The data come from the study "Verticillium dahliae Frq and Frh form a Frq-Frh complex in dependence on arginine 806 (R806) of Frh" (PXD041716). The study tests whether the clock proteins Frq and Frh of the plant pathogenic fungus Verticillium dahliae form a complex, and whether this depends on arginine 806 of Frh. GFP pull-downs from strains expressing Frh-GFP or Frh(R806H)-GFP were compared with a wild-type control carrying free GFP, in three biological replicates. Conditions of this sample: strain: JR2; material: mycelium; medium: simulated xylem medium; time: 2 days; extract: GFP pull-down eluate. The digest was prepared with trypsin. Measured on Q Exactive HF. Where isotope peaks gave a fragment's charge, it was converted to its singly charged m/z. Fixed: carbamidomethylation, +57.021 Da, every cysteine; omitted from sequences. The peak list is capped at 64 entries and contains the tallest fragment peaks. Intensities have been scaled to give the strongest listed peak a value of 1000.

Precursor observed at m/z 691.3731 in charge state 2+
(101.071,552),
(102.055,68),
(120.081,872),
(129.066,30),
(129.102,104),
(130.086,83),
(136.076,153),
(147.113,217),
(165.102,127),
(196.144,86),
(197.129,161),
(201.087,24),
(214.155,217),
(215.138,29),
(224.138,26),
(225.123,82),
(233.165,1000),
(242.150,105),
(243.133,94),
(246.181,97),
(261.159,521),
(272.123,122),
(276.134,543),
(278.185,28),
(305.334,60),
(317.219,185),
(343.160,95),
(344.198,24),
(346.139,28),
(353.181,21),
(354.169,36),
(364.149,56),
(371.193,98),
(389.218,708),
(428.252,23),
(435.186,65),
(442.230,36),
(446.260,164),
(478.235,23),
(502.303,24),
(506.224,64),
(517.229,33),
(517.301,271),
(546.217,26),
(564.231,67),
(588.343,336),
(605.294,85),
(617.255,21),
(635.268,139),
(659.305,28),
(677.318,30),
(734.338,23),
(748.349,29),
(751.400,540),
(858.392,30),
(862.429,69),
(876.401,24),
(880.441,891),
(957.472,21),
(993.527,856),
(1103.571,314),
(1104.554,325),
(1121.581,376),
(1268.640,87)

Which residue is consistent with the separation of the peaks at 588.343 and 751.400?
Gap 163.057: tyrosine (Y), residue mass 163.063.

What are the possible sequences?
IFQIEYAAEAVK
Match confidence: 99%
Other possibilities: nothing close

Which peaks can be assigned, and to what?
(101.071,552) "immonium Q",
(102.055,68) "immonium E",
(120.081,872) "immonium F",
(129.066,30) "?",
(129.102,104) "y1-H2O",
(130.086,83) "y1-NH3",
(136.076,153) "immonium Y",
(147.113,217) "y1",
(165.102,127) "?",
(196.144,86) "?",
(197.129,161) "?",
(201.087,24) "int AE",
(214.155,217) "int QI-CO",
(215.138,29) "int IE-CO",
(224.138,26) "?",
(225.123,82) "int IE-H2O",
(233.165,1000) "a2",
(242.150,105) "int QI",
(243.133,94) "int IE",
(246.181,97) "y2",
(261.159,521) "b2",
(272.123,122) "int AAE",
(276.134,543) "int FQ",
(278.185,28) "?",
(305.334,60) "?",
(317.219,185) "y3",
(343.160,95) "int AAEA",
(344.198,24) "?",
(346.139,28) "int EYA-H2O",
(353.181,21) "int QIE-H2O",
(354.169,36) "?",
(364.149,56) "int EYA",
(371.193,98) "int QIE",
(389.218,708) "b3",
(428.252,23) "y4-H2O",
(435.186,65) "int EYAA",
(442.230,36) "?",
(446.260,164) "y4",
(478.235,23) "?",
(502.303,24) "b4",
(506.224,64) "?",
(517.229,33) "?",
(517.301,271) "y5",
(546.217,26) "?",
(564.231,67) "?",
(588.343,336) "y6",
(605.294,85) "?",
(617.255,21) "?",
(635.268,139) "?",
(659.305,28) "?",
(677.318,30) "?",
(734.338,23) "?",
(748.349,29) "?",
(751.400,540) "y7",
(858.392,30) "?",
(862.429,69) "y8-H2O",
(876.401,24) "?",
(880.441,891) "y8",
(957.472,21) "?",
(993.527,856) "y9",
(1103.571,314) "y10-H2O",
(1104.554,325) "y10-NH3",
(1121.581,376) "y10",
(1268.640,87) "y11"

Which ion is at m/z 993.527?
Ion y9 is the peak at m/z 993.527: the last 9 residues (IEYAAEAVK), charge 1+.

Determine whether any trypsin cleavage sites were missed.
No missed sites.